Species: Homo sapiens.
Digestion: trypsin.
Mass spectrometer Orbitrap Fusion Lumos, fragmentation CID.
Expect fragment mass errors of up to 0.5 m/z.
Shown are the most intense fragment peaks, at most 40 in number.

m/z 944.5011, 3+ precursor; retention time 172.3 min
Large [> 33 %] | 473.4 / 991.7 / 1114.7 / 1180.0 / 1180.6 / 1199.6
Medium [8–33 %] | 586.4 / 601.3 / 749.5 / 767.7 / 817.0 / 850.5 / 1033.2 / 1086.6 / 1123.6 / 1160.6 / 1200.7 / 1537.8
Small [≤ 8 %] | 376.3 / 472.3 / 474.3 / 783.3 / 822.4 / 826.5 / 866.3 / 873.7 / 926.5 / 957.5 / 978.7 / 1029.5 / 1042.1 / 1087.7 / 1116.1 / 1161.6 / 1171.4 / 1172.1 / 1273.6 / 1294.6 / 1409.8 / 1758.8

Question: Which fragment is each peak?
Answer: y(1) = 376.3; y(2) = 473.4; y(3) = 586.4; y(4) = 749.5; y(5) = 850.5; y(9) = 1294.6; y(12)++ = 817.0; y(13)++ = 873.7; y(17)++ = 1116.1; b(3) = 601.3; b(5) = 826.5; b(6) = 957.5; b(7) = 1086.6; b(8) = 1199.6; b(10) = 1409.8; b(11) = 1537.8; b(15)++ = 991.7; b(16)++ = 1042.1; b(17)++ = 1123.6; b(16)-H2O++ = 1033.2; b(17)-H2O++ = 1114.7; b(18)++ or y(18)++ = 1180.0; y(2) 13C = 474.3; b(7) 13C = 1087.7; b(8) 13C = 1200.7

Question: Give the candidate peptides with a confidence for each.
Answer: (+229.16)-DQQPQMELPLQGC(+57.02)NITYIPK(+229.16), very high

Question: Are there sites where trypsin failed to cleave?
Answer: No.

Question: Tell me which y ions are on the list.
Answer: y1, y2, y3, y4, y5, y9, y12, y13 and y17.

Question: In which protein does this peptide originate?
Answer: Actin filament-associated protein 1 (AFAP1, Q8N556), residues 189 to 208.

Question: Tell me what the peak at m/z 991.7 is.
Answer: The m/z 991.7 peak is b(15)++, meaning the first 15 residues (DQQPQMELPLQGCNI), charge 2+.